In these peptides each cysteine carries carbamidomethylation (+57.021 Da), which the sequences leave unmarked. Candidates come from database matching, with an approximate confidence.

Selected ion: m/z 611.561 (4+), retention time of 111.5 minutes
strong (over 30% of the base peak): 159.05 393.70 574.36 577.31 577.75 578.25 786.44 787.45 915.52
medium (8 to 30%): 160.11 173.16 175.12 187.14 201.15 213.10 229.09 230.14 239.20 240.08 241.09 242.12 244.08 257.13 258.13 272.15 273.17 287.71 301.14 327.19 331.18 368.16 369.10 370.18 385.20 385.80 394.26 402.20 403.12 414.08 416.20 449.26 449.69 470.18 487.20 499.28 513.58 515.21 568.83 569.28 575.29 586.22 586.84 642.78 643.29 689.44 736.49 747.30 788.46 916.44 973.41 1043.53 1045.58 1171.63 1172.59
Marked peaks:
175.12: y1+
416.20: y3+
574.36: y5+
287.71: y5++
689.44: y6+
786.44: y7+
393.70: y7++
915.52: y8+
1043.53: y9+
1171.63: y10+
642.78: y11++
402.20: b4+
515.21: b5+
973.41: b10+
575.29: y5+ isotope
787.45: y7+ isotope
916.44: y8+ isotope
1172.59: y10+ isotope
Proposed sequence: ASQDIGSSLNWLQQEPDGTIKR - 0.99
Mods: none; Intensity explained: 39%; Bonds covered: 12 of 21; Measured neutral mass: 2442.215 Da; Order taken from the database: A1-D4, G6-N10, G18-T19, I20-K21

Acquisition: Sample organism: Mus musculus. Proteins were proteolysed with trypsin. MS2 resolution: low (0.5 m/z tolerance).